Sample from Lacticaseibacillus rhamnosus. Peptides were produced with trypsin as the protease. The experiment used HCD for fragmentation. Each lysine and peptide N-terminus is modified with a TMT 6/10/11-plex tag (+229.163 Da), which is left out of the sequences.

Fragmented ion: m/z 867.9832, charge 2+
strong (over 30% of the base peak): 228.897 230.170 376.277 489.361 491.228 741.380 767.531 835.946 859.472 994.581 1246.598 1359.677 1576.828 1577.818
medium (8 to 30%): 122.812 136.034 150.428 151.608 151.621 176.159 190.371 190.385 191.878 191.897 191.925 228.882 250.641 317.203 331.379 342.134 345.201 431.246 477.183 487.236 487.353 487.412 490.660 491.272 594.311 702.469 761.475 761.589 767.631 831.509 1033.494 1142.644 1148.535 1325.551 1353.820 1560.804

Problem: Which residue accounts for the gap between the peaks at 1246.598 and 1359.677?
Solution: The difference is 113.079, which corresponds to leucine or isoleucine (L/I), residue mass 113.084.

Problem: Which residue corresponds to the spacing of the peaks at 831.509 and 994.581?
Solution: The spacing comes out at 163.072. That corresponds to tyrosine (Y), residue mass 163.063.

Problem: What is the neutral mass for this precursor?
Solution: Subtract 1.00728 from the m/z and multiply the result by 2: 1733.952 Da.

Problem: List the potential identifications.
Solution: SNYFYENVLK
Chance of being right: 99%

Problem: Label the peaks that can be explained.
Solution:
mz,ion
376.28,y1
489.36,y2
702.47,y4
831.51,y5
994.58,y6
317.20,b1
431.25,b2
594.31,b3
741.38,b4
1033.49,b6
1246.60,b8
1359.68,b9
859.47,prec-NH3++
230.17,intact tag

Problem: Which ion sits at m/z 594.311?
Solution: At m/z 594.311: b3, corresponding to the first 3 residues (SNY), charge 1+.

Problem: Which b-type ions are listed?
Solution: b1, b2, b3, b4, b6, b8 and b9.